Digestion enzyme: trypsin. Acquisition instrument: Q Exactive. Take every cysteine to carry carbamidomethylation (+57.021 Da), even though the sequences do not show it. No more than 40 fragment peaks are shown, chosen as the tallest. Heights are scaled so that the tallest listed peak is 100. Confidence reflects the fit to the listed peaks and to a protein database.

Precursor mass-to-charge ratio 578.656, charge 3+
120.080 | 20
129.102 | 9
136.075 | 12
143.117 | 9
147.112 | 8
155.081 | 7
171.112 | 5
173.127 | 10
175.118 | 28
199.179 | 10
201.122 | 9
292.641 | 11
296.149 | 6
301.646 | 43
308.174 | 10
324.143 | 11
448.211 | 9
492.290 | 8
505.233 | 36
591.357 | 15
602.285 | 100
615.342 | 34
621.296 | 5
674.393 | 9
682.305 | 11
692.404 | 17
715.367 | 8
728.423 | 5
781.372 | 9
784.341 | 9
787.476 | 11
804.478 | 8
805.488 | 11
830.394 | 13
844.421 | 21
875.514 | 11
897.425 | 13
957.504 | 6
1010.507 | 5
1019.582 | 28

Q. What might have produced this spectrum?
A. LLQHVTIVDLPGTGDR
How sure: probable
Other candidates: LLQHVTLVDLPGTGDR (unlikely)
Leucine and isoleucine cannot be told apart here.

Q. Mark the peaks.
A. 602.285: y6, 301.646: y6^2, 505.233: y5, 175.118: y1, 1019.582: b9, 692.404: b6, 591.357: b5, 830.394: y8, 805.488: b7, 787.476: b7-H2O, 292.641: y6-H2O^2, 173.127: int(VT-CO), 199.179: a2, 201.122: int(VT), 674.393: b6-H2O, 448.211: y4, 492.290: b4, 715.367: y7, 155.081: int(PG)